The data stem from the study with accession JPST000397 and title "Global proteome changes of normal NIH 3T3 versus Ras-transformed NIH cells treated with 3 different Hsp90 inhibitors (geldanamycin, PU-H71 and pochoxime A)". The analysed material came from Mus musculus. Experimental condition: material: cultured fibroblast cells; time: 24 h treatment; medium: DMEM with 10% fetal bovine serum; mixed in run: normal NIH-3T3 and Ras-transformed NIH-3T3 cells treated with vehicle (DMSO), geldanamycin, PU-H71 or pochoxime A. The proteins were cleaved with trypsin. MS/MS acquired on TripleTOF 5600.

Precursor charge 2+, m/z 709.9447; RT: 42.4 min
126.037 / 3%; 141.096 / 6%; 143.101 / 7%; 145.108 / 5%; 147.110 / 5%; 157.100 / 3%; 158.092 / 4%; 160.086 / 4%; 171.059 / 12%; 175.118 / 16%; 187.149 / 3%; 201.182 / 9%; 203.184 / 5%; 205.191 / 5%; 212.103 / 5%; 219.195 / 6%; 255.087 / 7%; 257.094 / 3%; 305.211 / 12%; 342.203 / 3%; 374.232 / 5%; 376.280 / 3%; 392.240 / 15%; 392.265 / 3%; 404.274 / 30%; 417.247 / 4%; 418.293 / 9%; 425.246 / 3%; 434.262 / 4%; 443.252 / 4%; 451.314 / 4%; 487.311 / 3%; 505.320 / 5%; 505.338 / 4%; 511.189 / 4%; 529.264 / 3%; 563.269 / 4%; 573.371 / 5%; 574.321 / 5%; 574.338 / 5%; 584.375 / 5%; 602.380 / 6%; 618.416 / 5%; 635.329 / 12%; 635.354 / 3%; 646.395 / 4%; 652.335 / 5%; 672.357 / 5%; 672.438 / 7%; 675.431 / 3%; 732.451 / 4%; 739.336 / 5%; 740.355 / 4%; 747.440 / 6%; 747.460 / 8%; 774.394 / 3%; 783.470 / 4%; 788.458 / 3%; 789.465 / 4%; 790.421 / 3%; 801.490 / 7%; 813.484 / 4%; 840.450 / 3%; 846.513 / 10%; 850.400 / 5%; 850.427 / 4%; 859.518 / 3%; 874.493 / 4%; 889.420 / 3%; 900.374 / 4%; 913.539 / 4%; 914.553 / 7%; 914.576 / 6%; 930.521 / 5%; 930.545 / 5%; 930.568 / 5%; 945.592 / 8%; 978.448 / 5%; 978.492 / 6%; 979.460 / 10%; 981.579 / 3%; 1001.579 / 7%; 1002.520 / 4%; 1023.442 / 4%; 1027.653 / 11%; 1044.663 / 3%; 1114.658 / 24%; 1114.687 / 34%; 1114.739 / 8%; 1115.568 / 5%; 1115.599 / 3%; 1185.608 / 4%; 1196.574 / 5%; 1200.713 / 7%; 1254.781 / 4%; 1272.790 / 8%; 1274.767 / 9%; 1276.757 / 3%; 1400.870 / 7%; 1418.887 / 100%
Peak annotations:
175.118: y_1
573.371: y_5
672.438: y_6
801.490: y_7
914.576: y_8
1027.653: y_9
392.240: b_1
505.320: b_2
618.416: b_3
747.460: b_4
846.513: b_5
945.592: b_6
1044.663: b_7
158.092: y_1-NH3
783.470: y_7-H2O
487.311: b_2-H2O
1418.887: precursor
305.211: whole tag
Candidates:
1. [iTRAQ8plex]-SLLEVVVLSR	99%
Elemental formula: C57[13C]7H115N16[15N]O18
Intensity explained: 32%
Cleavages seen: 8 of 9
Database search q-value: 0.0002
Protein match: CCR4-NOT transcription complex subunit 1 (Cnot1, Q6ZQ08)
Protein positions: 1640-1649
Taxon: Mus musculus
Neutral mass: 1417.875 Da
Order taken from the database: L8-S9